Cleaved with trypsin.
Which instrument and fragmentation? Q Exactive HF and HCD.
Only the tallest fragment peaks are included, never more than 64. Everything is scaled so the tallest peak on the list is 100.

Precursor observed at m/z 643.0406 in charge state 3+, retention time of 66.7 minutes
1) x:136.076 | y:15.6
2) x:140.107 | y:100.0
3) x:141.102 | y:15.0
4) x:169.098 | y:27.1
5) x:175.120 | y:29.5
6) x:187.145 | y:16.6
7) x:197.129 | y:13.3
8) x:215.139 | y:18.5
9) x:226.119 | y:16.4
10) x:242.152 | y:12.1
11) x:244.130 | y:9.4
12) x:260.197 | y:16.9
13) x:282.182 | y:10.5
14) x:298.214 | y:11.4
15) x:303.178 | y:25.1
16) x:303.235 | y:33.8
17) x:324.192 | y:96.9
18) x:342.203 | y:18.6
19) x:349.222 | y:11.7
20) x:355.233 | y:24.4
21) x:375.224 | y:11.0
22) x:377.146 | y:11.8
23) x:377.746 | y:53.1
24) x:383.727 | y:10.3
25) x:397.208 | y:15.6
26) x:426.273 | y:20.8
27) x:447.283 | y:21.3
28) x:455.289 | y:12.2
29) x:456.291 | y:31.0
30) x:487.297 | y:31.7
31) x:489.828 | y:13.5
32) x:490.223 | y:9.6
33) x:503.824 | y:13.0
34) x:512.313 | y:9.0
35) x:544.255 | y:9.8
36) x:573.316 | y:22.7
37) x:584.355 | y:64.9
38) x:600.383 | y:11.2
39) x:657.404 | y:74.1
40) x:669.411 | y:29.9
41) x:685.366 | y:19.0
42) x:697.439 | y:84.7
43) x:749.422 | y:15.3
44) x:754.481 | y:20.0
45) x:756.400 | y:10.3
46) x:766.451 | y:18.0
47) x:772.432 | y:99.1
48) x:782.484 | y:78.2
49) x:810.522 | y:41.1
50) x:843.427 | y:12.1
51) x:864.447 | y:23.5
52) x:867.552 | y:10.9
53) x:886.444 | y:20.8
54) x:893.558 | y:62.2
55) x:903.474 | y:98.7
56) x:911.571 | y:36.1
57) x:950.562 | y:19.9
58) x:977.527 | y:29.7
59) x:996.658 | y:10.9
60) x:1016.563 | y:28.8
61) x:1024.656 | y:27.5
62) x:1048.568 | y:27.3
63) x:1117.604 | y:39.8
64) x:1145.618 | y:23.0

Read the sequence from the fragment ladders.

The neutral mass is 1926.100 Da for the 3+ precursor at m/z 643.0406.

y-ion ladder, read starting at the C-terminus, from H2O plus a proton (19.018):
y1 175.120: +156.102 = R
y2 303.178: +128.058 = Q
y? 487.297: +184.119 = a mass that would fit A + L/I
y? 600.383: +113.086 = L/I
y? 657.404: +57.021 = G
y? 772.432: +115.028 = D
y? 903.474: +131.042 = M
y? 1016.563: +113.089 = L/I
y? 1117.604: +101.041 = T
The gap from the last y ion to the whole peptide (MH+) is 809.50, which corresponds to residues not identified by this step

b ions read from the N-terminal end; the starting point is a proton (1.007):
b? 456.291: +455.284 = residues not identified by this step
b? 584.355: +128.064 = Q
b? 697.439: +113.084 = L/I
b? 810.522: +113.083 = L/I
b? 911.571: +101.049 = T
b? 1024.656: +113.085 = L/I

Reading, N- to C-terminus: [455.284 Da]QLLTLMDGL[184.119 Da]QR (unresolved stretches are given as masses). Each L may be isoleucine.

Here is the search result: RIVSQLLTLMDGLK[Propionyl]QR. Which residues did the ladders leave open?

RIVS accounts for the 455.284 gap (calc. 455.286).
K[Propionyl] accounts for the 184.119 gap (calc. 184.121).
The peptide's calculated mass is 1926.108 Da.

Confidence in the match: 90%
Explained peaks: 175.120 = y1; 187.145 = internal-LT-CO; 197.129 = internal-LT-H2O; 215.139 = internal-LT; 242.152 = internal-QL; 298.214 = internal-LK[Propionyl]; 303.178 = y2; 349.222 = b6^2; 355.233 = internal-QLL; 426.273 = internal-LK[Propionyl]Q; 447.283 = b8-H2O^2; 456.291 = b4; 487.297 = y3; 503.824 = b9-H2O^2; 584.355 = b5; 600.383 = y4; 657.404 = y5; 697.439 = b6; 772.432 = y6; 810.522 = b7; 886.444 = y7-NH3; 893.558 = b8-H2O; 903.474 = y7; 911.571 = b8; 996.658 = a9; 1016.563 = y8; 1024.656 = b9; 1117.604 = y9